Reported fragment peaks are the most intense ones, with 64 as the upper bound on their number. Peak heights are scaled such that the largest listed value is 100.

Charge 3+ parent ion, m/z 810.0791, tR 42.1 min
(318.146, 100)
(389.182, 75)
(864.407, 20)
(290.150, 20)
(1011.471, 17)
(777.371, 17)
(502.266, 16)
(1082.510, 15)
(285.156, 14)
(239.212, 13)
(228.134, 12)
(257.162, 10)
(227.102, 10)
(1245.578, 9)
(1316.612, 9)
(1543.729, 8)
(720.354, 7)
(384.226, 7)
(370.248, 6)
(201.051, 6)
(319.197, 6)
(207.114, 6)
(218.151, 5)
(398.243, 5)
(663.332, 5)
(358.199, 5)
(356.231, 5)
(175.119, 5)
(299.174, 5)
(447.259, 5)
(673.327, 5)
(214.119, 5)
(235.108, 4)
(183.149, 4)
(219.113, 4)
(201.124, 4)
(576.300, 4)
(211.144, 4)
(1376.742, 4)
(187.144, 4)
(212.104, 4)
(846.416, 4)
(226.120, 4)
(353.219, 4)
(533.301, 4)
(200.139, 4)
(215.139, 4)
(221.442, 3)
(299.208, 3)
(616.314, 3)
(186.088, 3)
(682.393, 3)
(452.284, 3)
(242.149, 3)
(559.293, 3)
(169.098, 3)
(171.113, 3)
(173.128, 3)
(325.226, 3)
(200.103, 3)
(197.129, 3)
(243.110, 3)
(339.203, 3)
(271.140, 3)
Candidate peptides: {"[Formyl]-AAFAIGGGIVGGLAYAFSGGSEQTAK": 0.90}
Formula: C109H166N28O35
Monoisotopic mass: 2427.2070 Da
Intensity explained: 73%
Backbone bonds with an ion: 19 of 25
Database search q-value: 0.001
Protein: Uncharacterized protein (NITMOv2_0186, A0A0K2G6M7)
Location: 64-89
Protein's organism: Nitrospira moscoviensis
Precursor neutral mass: 2427.215 Da
Order taken from the database: A1-F3, I9-V10, G11-L13, A25-K26
Interpreted peaks: 218.151 -> y2, 319.197 -> y3, 447.259 -> y4, 576.300 -> y5, 663.332 -> y6, 720.354 -> y7, 777.371 -> y8, 864.407 -> y9, 1011.471 -> y10, 1082.510 -> y11, 1245.578 -> y12, 1316.612 -> y13, 1543.729 -> y16, 318.146 -> b3, 389.182 -> b4, 502.266 -> b5, 559.293 -> b6, 616.314 -> b7, 673.327 -> b8, 200.139 -> y2-H2O, 201.124 -> y2-NH3, 290.150 -> a3, 171.113 -> int IG, 207.114 -> int AY-CO, 214.119 -> int VGG, 219.113 -> int AF, 228.134 -> int IGG, 235.108 -> int AY, 242.149 -> int AIG, 285.156 -> int IGGG, 299.174 -> int AIGG

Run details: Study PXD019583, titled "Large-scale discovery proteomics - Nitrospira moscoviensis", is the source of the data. Source species: Nitrospira moscoviensis. Experimental condition: strain: M-1; genome: NZ_CP011801.1; material: cells; medium: NOB mineral salts medium with nitrite; setting: membrane bioreactor, steady state; extract: membrane protein fraction (DDM solubilised). For digestion, trypsin was used. Acquisition instrument: Q Exactive.